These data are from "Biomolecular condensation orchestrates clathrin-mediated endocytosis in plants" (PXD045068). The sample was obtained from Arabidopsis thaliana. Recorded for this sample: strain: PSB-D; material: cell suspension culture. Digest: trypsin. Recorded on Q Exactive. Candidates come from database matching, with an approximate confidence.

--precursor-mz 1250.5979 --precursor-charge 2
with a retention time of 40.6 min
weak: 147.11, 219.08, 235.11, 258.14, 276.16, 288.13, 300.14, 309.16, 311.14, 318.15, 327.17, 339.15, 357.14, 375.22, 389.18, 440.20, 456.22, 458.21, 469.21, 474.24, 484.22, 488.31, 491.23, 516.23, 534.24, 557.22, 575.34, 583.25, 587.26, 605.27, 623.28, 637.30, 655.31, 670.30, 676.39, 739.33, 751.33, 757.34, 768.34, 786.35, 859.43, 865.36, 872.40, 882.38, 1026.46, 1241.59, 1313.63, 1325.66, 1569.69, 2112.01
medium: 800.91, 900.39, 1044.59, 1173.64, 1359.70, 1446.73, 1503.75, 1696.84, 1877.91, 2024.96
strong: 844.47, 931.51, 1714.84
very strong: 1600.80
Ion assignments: 147.11 is y_1 +K | 276.16 is y_2 +E | 375.22 is y_3 +V | 488.31 is y_4 +L | 575.34 is y_5 +S | 676.39 is y_6 +T | 844.47 is y_8 +PA | 931.51 is y_9 +S | 1044.59 is y_10 +I | 1173.64 is y_11 +E | 1359.70 is y_13 +DA | 1446.73 is y_14 +S | 1503.75 is y_15 +G | 1600.80 is y_16 +P | 800.91 is y_16^2+ | 1714.84 is y_17 +N | 1877.91 is y_18 +Y | 2024.96 is y_19 +F | 2112.01 is y_20 +S | 219.08 is b_2 +MS | 318.15 is b_3 +V | 389.18 is b_4 +A | 623.28 is b_6 +SF | 786.35 is b_7 +Y | 900.39 is b_8 +N | 1569.69 is b_15 | 258.14 is y_2-H2O | 1696.84 is y_17-H2O | 300.14 is b_3-H2O | 458.21 is b_5-H2O | 605.27 is b_6-H2O | 768.34 is b_7-H2O | 882.38 is b_8-H2O | 872.40 is a_8 | 1241.59 is precursor-H2O^2+ | 235.11 is internal SF | 311.14 is internal FY | 357.14 is internal PGSD | 469.21 is internal ASFY | 557.22 is internal PGSDAE
Peptide: MSVASFYNPGSDAEISPATSLVEK (firm)
Molecular formula: C109H170N26O39S | Theoretical neutral mass: 2499.1839 Da | Error: -1.1 ppm | Explained intensity: 86% | Measured neutral mass: 2499.181 Da